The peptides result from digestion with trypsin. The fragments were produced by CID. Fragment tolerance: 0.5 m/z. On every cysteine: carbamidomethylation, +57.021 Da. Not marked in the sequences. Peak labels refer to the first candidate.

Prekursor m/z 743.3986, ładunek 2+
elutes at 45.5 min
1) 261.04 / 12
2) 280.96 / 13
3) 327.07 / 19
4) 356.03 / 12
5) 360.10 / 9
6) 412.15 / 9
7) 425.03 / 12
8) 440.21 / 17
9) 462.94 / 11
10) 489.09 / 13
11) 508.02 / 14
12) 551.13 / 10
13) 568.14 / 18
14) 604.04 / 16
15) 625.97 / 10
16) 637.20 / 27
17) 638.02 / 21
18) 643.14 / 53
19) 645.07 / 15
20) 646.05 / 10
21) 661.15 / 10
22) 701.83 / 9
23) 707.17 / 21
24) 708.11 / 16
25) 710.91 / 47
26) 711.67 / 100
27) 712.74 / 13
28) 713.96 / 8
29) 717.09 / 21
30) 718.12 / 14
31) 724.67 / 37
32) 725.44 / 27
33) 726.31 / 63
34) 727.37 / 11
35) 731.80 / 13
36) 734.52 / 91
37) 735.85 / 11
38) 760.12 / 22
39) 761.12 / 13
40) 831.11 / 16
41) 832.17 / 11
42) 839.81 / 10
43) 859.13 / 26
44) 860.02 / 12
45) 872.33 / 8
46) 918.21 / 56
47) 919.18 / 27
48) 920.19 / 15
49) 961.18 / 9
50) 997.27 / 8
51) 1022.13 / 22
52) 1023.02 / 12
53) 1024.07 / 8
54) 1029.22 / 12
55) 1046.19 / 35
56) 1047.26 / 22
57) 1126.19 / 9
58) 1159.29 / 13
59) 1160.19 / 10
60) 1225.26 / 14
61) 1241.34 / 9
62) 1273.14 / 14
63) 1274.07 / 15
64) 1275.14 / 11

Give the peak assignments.
y2 +NK 261.04 | y3 +V 360.10 | y4 +E 489.09 | y5 +D 604.04 | y6 +L 717.09 | y7 +N 831.11 | y8 +S 918.21 | y9 +Q 1046.19 | y10 +L 1159.29 | b3 +LVN 327.07 | b4 +L 440.21 | b5 +Q 568.14 | b9 997.27 | b10 +E 1126.19 | b11 +V 1225.26 | y9-NH3 1029.22 | b5-NH3 551.13 | a4 412.15 | b6-H2O or y11²⁺ 637.20 | prec-H2O²⁺ 734.52 | y7+i 832.17 | y8+i 919.18 | y9+i 1047.26 | y10+i 1160.19

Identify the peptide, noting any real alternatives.
LVNLQSNLDEVNK
Confidence in the match: very strong, 99%